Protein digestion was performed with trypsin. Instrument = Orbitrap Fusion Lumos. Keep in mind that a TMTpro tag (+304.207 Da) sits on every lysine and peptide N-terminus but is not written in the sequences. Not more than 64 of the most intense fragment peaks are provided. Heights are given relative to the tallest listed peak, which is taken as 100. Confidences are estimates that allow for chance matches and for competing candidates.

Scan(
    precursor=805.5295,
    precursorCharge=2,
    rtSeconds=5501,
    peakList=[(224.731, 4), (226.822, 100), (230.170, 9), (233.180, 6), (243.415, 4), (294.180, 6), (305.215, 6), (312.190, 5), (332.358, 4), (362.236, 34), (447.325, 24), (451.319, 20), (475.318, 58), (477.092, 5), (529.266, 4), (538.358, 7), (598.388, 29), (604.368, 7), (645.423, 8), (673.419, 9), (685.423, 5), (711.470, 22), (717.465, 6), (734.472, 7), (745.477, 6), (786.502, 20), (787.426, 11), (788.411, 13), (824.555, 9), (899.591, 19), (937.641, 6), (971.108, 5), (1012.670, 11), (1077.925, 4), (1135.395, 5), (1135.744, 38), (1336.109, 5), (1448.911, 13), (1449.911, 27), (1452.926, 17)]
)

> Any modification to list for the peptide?
None.

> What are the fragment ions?
451.319: y1 | 598.388: y2 | 711.470: y3 | 824.555: y4 | 937.641: y5 | 1135.744: y7 | 362.236: b1 | 475.318: b2 | 673.419: b4 | 786.502: b5 | 899.591: b6 | 1012.670: b7 | 447.325: a2 | 645.423: a4 | 294.180: int(IPT-H2O) | 312.190: int(IPT) | 538.358: int(PTLLL) | 685.423: int(PTLLLF) | 305.215: intact tag

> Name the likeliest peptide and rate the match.
  GIPTLLLFK - 0.99

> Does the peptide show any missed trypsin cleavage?
No site was missed.

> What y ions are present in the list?
y1, y2, y3, y4, y5 and y7.

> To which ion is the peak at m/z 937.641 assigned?
The identity of the m/z 937.641 peak is y5: the last 5 residues (LLLFK), charge 1+.

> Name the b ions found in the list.
b1, b2, b4, b5, b6 and b7.